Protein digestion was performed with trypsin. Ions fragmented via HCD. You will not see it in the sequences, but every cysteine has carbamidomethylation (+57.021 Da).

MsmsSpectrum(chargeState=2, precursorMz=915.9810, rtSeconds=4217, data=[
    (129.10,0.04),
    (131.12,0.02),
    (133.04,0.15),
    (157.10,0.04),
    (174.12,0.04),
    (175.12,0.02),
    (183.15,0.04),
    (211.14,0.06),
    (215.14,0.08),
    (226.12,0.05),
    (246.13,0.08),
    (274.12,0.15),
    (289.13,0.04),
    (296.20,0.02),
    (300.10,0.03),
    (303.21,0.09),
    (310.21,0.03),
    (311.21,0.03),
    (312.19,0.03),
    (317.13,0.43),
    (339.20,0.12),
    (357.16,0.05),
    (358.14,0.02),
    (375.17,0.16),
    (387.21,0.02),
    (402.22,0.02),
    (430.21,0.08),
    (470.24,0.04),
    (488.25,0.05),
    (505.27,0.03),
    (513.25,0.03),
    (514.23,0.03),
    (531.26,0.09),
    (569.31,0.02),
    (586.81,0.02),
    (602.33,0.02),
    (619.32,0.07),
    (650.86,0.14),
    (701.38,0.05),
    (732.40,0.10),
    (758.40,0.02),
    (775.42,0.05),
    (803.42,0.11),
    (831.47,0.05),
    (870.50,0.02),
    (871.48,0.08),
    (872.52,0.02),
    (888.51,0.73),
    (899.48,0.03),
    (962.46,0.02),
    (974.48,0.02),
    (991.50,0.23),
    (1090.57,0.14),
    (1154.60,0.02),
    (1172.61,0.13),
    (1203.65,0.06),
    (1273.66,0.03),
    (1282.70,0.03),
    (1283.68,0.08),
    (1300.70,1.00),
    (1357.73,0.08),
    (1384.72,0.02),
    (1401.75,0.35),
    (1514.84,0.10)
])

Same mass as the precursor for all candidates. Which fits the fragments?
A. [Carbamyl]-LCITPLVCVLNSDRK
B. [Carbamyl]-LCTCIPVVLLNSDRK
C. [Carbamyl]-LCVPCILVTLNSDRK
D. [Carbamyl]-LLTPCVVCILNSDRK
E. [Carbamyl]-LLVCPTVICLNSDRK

Candidate A. Matched b and y ions per candidate: 18 for A, 7 for B, 8 for C, 7 for D and 5 for E.

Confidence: 99%
Fragment assignments:
* 303.21 = y2
* 505.27 = y4
* 619.32 = y5
* 732.40 = y6
* 831.47 = y7
* 991.50 = y8
* 1090.57 = y9
* 1203.65 = y10
* 602.33 = y10++
* 1300.70 = y11
* 650.86 = y11++
* 1401.75 = y12
* 701.38 = y12++
* 1514.84 = y13
* 157.10 = b1
* 317.13 = b2
* 430.21 = b3
* 531.26 = b4
* 974.48 = y8-NH3
* 1282.70 = y11-H2O
* 1283.68 = y11-NH3
* 1384.72 = y12-NH3
* 513.25 = b4-H2O
* 129.10 = a1
* 289.13 = a2
* 402.22 = a3
* 183.15 = int PL-CO
* 211.14 = int PL
* 215.14 = int IT
* 246.13 = int CI-CO
* 274.12 = int CI
* 310.21 = int PLV
* 312.19 = int ITP
* 357.16 = int CIT-H2O
* 375.17 = int CIT
* 470.24 = int PLVC
* 569.31 = int PLVCV
* 133.04 = Imm-C(cam)